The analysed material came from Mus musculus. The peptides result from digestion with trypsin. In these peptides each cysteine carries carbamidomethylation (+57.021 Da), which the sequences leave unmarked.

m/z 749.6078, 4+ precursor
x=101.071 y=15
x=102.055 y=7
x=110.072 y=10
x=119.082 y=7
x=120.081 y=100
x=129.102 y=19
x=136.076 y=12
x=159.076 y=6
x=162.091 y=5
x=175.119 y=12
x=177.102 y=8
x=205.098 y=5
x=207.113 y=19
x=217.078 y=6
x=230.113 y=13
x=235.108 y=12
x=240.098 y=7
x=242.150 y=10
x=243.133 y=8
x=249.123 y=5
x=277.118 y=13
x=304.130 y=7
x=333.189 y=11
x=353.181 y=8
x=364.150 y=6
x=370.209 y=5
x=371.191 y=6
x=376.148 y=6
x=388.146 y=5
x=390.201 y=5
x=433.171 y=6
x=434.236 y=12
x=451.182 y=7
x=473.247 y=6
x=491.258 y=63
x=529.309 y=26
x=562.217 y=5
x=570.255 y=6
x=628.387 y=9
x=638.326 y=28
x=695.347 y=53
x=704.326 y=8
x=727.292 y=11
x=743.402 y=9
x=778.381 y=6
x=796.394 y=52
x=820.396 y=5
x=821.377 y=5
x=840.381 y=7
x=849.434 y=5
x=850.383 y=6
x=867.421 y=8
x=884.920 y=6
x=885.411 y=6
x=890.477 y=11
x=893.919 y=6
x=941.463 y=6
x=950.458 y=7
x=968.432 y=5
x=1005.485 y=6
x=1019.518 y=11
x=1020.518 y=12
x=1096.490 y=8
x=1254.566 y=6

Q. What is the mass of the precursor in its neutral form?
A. 2994.402 Da, i.e. (m/z − 1.00728) × 4.

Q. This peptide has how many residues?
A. Its length is 27 residues.

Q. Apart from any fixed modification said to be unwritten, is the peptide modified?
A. The answer is no.

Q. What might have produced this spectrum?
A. FSSEFELQQLEQFKADNSATGFGTGTR, near certain

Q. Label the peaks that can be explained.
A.
| m/z | ion |
|---|---|
| 101.071 | immonium Q |
| 102.055 | immonium E |
| 120.081 | immonium F |
| 159.076 | int(SA) |
| 175.119 | y1 |
| 177.102 | int(GF-CO) |
| 205.098 | int(GF) |
| 207.113 | a2 |
| 230.113 | int(ATG) |
| 235.108 | b2 |
| 242.150 | int(LQ) |
| 243.133 | int(EL) |
| 249.123 | int(EF-CO) |
| 277.118 | int(EF) |
| 304.130 | b3-H2O |
| 333.189 | y3 |
| 353.181 | int(ELQ-H2O) |
| 364.150 | int(SEF) |
| 370.209 | int(LQQ) |
| 371.191 | int(ELQ) |
| 388.146 | int(ADNS) |
| 390.201 | int(FEL) |
| 433.171 | b4-H2O |
| 434.236 | y4 |
| 451.182 | b4 |
| 473.247 | y5-H2O |
| 491.258 | y5 |
| 638.326 | y6 |
| 695.347 | y7 |
| 727.292 | b6 |
| 778.381 | y8-H2O |
| 796.394 | y8 |
| 820.396 | y16-H2O²⁺ |
| 840.381 | b7 |
| 867.421 | y9 |
| 884.920 | y17-H2O²⁺ |
| 885.411 | y17-NH3²⁺ |
| 893.919 | y17²⁺ |
| 941.463 | y18-H2O²⁺ |
| 950.458 | y18²⁺ |
| 968.432 | b8 |
| 1005.485 | y19-H2O²⁺ |
| 1096.490 | b9 |
| 1254.566 | y13 |

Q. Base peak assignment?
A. m/z 120.081: immonium F, the immonium ion of phenylalanine.

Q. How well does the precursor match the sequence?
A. From the calculated m/z, 749.6072, an error of +0.9 ppm follows.